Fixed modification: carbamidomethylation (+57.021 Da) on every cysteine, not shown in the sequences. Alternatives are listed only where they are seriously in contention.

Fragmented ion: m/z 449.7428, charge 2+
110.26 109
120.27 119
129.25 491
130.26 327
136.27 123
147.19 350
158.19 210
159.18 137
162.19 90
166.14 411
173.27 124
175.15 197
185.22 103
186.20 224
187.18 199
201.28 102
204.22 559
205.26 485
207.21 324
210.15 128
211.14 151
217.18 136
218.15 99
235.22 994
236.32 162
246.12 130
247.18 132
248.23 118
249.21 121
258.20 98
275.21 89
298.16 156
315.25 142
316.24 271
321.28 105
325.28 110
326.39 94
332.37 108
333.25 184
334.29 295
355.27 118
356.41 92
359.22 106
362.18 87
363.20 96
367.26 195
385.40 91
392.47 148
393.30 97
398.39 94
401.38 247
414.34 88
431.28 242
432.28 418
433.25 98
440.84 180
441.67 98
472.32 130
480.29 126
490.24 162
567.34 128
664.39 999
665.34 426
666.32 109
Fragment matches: 147.19 [y1] | 367.26 [y3] | 480.29 [y4] | 567.34 [y5] | 664.39 [y6] | 235.22 [b2] | 332.37 [b3] | 129.25 [y1-H2O] | 217.18 [b2-H2O] | 207.21 [a2] | 401.38 [y7++ or b4-H2O] | 440.84 [parent-H2O++] | 110.26 [imm(H)] | 136.27 [imm(Y)] | 665.34 [y6 iso1]
Best match: PHPSLGYK
Probability: 0.95
Other contenders: n/a
Modifications: none
Monoisotopic mass: 897.4709 Da
Precursor error: +0.2 ppm
Share of listed intensity explained: 38%
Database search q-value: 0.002
Peptide ends: one end was not made by the enzyme
Order not fixed by the main ion series: P1-H2, G6-Y7

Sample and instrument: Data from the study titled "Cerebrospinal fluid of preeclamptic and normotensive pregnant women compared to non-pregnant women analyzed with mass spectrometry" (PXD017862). Sample from Homo sapiens. Sample conditions: material: cerebrospinal fluid. enzyme=trypsin. Fragmentation: HCD; instrument: Orbitrap Fusion Lumos. The fragment scans are low resolution (about ±0.5 m/z).